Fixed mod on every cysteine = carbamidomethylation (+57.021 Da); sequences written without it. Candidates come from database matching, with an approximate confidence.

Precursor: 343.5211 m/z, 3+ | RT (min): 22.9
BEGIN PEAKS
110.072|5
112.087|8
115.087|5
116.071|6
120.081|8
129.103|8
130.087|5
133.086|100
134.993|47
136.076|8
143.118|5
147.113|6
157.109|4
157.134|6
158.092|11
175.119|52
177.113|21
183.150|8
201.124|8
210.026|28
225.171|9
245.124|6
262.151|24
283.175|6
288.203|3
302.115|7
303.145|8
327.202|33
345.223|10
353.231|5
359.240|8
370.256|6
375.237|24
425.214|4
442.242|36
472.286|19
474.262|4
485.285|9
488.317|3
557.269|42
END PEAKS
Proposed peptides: {"RLGDDPLSR": "99%"}
Modified residues: none; Theoretical neutral mass: 1027.5411 Da; Bonds covered: 5 of 8; Order taken from the database: R1-D4
Peaks accounted for:
  175.119 y1
  262.151 y2
  375.237 y3
  472.286 y4
  442.242 b4
  557.269 b5
  157.109 y1-18
  158.092 y1-17
  245.124 y2-17
  425.214 b4-17
  112.087 imm(R-17)

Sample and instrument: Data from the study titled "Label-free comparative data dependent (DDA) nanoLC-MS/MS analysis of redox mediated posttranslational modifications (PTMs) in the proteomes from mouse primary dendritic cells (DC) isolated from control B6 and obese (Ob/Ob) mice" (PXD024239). The sample analysed here came from Mus musculus. Enzymatic digestion was performed using trypsin. Mass spectrometer used: Q Exactive HF.